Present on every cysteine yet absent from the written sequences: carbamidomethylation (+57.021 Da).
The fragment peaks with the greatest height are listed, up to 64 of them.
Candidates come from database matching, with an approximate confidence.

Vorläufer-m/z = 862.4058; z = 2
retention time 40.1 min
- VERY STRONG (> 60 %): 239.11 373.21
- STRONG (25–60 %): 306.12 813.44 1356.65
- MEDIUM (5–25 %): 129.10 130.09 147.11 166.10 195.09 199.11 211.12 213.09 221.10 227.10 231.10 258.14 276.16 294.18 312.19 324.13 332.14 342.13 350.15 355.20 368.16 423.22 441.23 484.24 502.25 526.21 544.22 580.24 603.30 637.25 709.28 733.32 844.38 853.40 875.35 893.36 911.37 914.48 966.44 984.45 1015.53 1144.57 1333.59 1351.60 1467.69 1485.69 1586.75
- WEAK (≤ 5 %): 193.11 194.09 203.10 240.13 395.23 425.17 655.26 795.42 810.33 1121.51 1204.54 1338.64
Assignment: HTEPN(deam)ETTPLTEPEK (almost certain, 99%)
Mods: deamidation on N5
Chemical formula: C73H114N18O30
Precursor error: +1.3 ppm
Observed mass: 1722.797 Da
Annotated peaks: 373.21 (y3), 239.11 (b2), 813.44 (y7), 1356.65 (y12), 368.16 (b3), 227.10 (internal EP), 147.11 (y1), 893.36 (b8-H2O), 603.30 (y5), 911.37 (b8), 484.24 (y4-H2O), 294.18 (internal TPL-H2O), 1485.69 (y13), 1351.60 (b12), 276.16 (y2), 211.12 (a2), 350.15 (b3-H2O), 853.40 (prec-H2O^2), 441.23 (internal PLTE), 199.11 (internal TP), 1333.59 (b12-H2O), 914.48 (y8), 221.10 (b2-H2O), 129.10 (y1-H2O), 258.14 (y2-H2O), 130.09 (y1-NH3), 502.25 (y4), 342.13 (internal EPN(deam)), 1015.53 (y9), 355.20 (y3-H2O), 544.22 (internal PN(deam)ETT), 312.19 (internal TPL), 1586.75 (y14), 580.24 (b5), 1467.69 (y13-H2O), 1144.57 (y10), 213.09 (internal PN(deam)), 709.28 (b6), 231.10 (internal TE), 1121.51 (b10), 1204.54 (b11-H2O), 795.42 (y7-H2O), 810.33 (b7), 1338.64 (y12-H2O), 203.10 (internal TT)

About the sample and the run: The sample was sourced from Homo sapiens. Recorded for this sample: clinical group: histologically normal; time: fetal; material: brain; extract: basic reversed-phase peptide fractionation; method: basic reversed-phase fractionation, LTQ Orbitrap Elite; fraction: 18. The peptides come from proteins digested with trypsin. The data were collected using HCD fragmentation.